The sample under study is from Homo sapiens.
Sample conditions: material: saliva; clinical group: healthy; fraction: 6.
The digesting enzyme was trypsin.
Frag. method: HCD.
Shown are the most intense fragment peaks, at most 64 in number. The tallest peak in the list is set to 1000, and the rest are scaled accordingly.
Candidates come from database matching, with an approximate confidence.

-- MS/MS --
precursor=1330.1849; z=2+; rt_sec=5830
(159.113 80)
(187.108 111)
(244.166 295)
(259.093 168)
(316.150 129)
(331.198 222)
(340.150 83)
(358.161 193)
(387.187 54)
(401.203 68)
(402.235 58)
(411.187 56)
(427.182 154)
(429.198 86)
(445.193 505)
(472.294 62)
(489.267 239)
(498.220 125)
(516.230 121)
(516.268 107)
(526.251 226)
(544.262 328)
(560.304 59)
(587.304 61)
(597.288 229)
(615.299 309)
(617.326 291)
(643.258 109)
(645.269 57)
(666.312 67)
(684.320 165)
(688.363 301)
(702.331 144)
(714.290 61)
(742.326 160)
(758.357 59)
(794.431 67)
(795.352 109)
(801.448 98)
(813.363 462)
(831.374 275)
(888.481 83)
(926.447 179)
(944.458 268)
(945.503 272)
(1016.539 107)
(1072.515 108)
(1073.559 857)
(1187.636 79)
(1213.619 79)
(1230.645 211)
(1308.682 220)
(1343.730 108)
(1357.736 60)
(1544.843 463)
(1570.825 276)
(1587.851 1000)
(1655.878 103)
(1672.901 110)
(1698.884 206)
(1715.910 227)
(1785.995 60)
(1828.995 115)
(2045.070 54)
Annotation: 244.166 = y2 +PK; 331.198 = y3 +S; 402.235 = y4 +A; 489.267 = y5 +S; 560.304 = y6 +A; 617.326 = y7 +G; 688.363 = y8 +A; 801.448 = y9 +I; 888.481 = y10 +S; 945.503 = y11 +G; 1016.539 = y12 +A; 1073.559 = y13 +G; 1230.645 = y14 +R(cit); 1343.730 = y15 +L; 1587.851 = y17 +PF; 794.431 = y17^2; 1715.910 = y18 +Q; 1828.995 = y19 +I; 2045.070 = y21 +SE; 187.108 = b2 +SV; 316.150 = b3 +E; 445.193 = b4 +E; 544.262 = b5 +V; 615.299 = b6 +A; 702.331 = b7 +S; 831.374 = b8 +E; 944.458 = b9 +I; 1072.515 = b10 +Q; 1213.619 = y14-NH3; 1570.825 = y17-NH3; 1698.884 = y18-NH3; 427.182 = b4-H2O; 526.251 = b5-H2O; 597.288 = b6-H2O; 684.320 = b7-H2O; 813.363 = b8-H2O; 926.447 = b9-H2O; 159.113 = a2; 516.268 = a5; 587.304 = a6; 259.093 = internal-EE; 340.150 = internal-VEE-H2O; 358.161 = internal-VEE; 387.187 = internal-EVAS; 401.203 = internal-ASEI; 429.198 = internal-EEVA
Peptide: SVEEVASEIQPFLR(cit)GAGSIAGASASPK
ID confidence: very strong
PTMs: citrullination on R14 | Molecular formula: C115H187N31O41 | Calculated monoisotopic mass: 2658.3501 Da | Precursor mass error: +1.9 ppm | Intensity explained: 82% | Bond coverage: 23 of 26 | Protein: Desmoplakin (DSP, P15924) | Position in protein: 2000-2026 | Observed mass: 2658.355 Da